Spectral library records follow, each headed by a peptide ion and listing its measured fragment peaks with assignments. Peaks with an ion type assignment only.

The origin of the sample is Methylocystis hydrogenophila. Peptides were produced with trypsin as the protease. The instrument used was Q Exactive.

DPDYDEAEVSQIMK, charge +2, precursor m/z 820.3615
- [129.102, 11.5] [y1-H2O+]
- [130.086, 8.2] [y1-NH3+]
- [136.076, 25.2] [Y immonium]
- [147.113, 17.9] [y1+]
- [185.092, 36.8] [a2+]
- [198.088, 9.8] [int SQ-H2O]
- [201.123, 13.0] [int EV-CO]
- [213.087, 47.4] [b2+]
- [216.098, 11.4] [int SQ]
- [229.118, 16.8] [int EV]
- [251.102, 13.9] [int DY-CO]
- [278.153, 16.3] [y2+]
- [279.098, 6.8] [int DY]
- [310.103, 15.5] [b3-H2O+]
- [328.114, 100.0] [b3+]
- [329.183, 5.1] [int SQI]
- [391.237, 13.1] [y3+]
- [394.124, 5.0] [int DYD]
- [444.209, 7.4] [int EVSQ]
- [463.182, 17.5] [a4+]
- [491.177, 21.7] [b4+]
- [519.300, 9.5] [y4+]
- [606.205, 16.5] [b5+]
- [606.322, 42.1] [y5+]
- [705.397, 20.6] [y6+]
- [735.247, 13.3] [b6+]
- [762.845, 6.5] [y13++]
- [806.288, 9.0] [b7+]
- [811.354, 6.0] [precursor-H2O++]
- [834.440, 26.9] [y7+]
- [905.475, 39.6] [y8+]
- [935.320, 8.5] [b8+]
- [1016.512, 6.1] [y9-H2O+]
- [1034.525, 28.5] [y9+]
- [1149.545, 67.8] [y10+]
- [1312.609, 27.7] [y11+]
- [1410.610, 7.0] [y12-NH3+]
- [1427.638, 16.4] [y12+]
P(correct): 99%

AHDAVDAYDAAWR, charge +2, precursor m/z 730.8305
- [110.072, 22.5] [H immonium]
- [136.075, 3.4] [Y immonium]
- [175.119, 12.6] [y1+]
- [181.109, 22.3] [a2+]
- [187.071, 6.4] [int DA]
- [209.103, 100.0] [b2+]
- [253.093, 11.6] [int HD]
- [286.140, 23.9] [int DAV]
- [306.120, 11.0] [b3-H2O+]
- [324.130, 48.9] [b3+]
- [395.167, 30.3] [b4+]
- [466.242, 6.7] [a5+]
- [494.236, 15.1] [b5+]
- [503.273, 29.8] [y4+]
- [609.266, 8.5] [b6+]
- [618.294, 7.2] [y5+]
- [680.301, 4.3] [b7+]
- [695.312, 24.3] [y12++]
- [721.832, 5.0] [precursor-H2O++]
- [722.320, 3.7] [precursor-NH3++]
- [781.362, 12.5] [y6+]
- [852.399, 31.1] [y7+]
- [967.427, 53.6] [y8+]
- [1066.497, 28.2] [y9+]
- [1137.531, 37.6] [y10+]
- [1252.561, 82.6] [y11+]
P(correct): 99%